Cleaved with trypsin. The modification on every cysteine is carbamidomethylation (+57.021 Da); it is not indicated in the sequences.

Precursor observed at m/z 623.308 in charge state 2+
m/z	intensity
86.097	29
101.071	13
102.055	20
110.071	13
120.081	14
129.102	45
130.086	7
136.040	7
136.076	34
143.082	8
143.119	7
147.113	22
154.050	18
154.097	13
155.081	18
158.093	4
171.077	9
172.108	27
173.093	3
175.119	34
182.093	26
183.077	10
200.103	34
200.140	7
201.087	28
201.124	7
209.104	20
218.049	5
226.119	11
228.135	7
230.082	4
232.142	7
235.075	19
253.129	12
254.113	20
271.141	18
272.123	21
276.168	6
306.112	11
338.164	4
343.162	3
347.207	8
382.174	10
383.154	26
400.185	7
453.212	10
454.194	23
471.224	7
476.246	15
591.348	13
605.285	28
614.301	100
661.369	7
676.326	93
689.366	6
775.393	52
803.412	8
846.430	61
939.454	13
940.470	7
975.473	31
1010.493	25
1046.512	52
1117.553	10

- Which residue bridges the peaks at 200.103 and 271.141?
  Between the peaks lies a gap of 71.038, matching alanine (A), for which the residue mass is 71.037.

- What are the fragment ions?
  101.07: a1, 102.06: E immonium, 143.08: AA internal, 155.08: AT-H2O internal, 158.09: y1-NH3, 172.11: a2, 173.09: AT internal, 175.12: y1, 182.09: b2-H2O, 183.08: b2-NH3, 200.10: b2, 201.09: AE internal, 253.13: b3-H2O, 254.11: b3-NH3, 271.14: b3, 272.12: AAE internal, 276.17: y2, 343.16: AAEA internal, 347.21: y3, 382.17: b4-H2O, 383.15: b4-NH3, 400.19: b4, 453.21: b5-H2O, 454.19: b5-NH3, 471.22: b5, 476.25: y4, 605.29: y5, 614.30: precursor-H2O²⁺, 676.33: y6, 775.39: y7, 846.43: y8, 975.47: y9, 1046.51: y10, 1117.55: y11

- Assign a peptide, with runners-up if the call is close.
  QAAEAVAEEATR (secure)